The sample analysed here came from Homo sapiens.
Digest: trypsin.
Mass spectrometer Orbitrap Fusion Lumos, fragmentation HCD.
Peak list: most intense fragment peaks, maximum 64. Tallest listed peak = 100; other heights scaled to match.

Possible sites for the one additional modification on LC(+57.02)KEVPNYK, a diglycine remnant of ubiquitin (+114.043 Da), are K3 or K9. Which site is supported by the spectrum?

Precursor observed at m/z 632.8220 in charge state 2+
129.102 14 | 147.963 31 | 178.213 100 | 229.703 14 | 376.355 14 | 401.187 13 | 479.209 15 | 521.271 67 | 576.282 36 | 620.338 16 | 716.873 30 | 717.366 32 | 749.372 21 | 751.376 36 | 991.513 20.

Modification site K3, peptide LC(+57.02)K(+114.04)EVPNYK. With the modification on K3 there is a fit to y4 at 521.271, y5 at 620.338 and y6 at 749.372; with it on K9 there is not.

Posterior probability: 0.99
Labelled peaks: 521.271 y4, 576.282 y8++, 749.372 y6, 991.513 y7, 620.338 y5, 129.102 y1-H2O